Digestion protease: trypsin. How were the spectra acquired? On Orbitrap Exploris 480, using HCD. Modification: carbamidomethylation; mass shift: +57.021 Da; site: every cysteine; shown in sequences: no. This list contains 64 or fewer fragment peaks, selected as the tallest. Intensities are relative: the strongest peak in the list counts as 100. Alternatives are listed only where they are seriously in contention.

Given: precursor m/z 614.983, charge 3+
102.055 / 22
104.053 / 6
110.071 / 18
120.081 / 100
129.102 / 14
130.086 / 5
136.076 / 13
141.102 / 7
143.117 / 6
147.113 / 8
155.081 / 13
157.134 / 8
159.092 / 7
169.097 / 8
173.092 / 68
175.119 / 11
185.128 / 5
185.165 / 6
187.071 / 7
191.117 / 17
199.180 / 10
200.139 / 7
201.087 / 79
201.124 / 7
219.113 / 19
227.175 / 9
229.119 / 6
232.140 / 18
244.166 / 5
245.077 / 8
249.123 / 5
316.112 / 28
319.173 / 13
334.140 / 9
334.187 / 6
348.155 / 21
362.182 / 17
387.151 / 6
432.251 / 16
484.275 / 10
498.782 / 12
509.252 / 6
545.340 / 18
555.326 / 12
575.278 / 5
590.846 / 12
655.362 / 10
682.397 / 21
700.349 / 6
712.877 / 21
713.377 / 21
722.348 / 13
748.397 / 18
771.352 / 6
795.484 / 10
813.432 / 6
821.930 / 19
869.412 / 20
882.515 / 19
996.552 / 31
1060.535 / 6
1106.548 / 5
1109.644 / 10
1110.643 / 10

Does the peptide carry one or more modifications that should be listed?
Negative.

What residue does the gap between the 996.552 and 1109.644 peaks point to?
The separation is 113.092, consistent with leucine or isoleucine (L/I) at residue mass 113.084.

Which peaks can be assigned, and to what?
y1 (175.119), y2 (232.140), y3 (319.173), y4 (432.251), y5 (545.340), y6 (682.397), y7 (795.484), y8 (882.515), y9 (996.552), y9++ (498.782), y10 (1109.644), y10++ (555.326), y11++ (590.846), y12++ (655.362), y13++ (712.877), y14++ (748.397), y15++ (821.930), b2 (201.087), b3 (348.155), a2 (173.092), internal AL-CO (157.134), internal AL (185.128), internal AD (187.071), internal FA-CO (191.117), internal LL-CO (199.180), internal SL (201.124), internal FA (219.113), internal LL (227.175), internal DE (245.077), internal ADE (316.112), internal FAD (334.140), internal ADEA (387.151), Imm-E (102.055), Imm-H (110.071), Imm-F (120.081), y13++ 13C (713.377), y10 13C (1110.643)

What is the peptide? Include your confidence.
AEFADEALNSLHLLSGR
Reliability: 99%
Next best: -

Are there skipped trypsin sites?
No missed cleavages.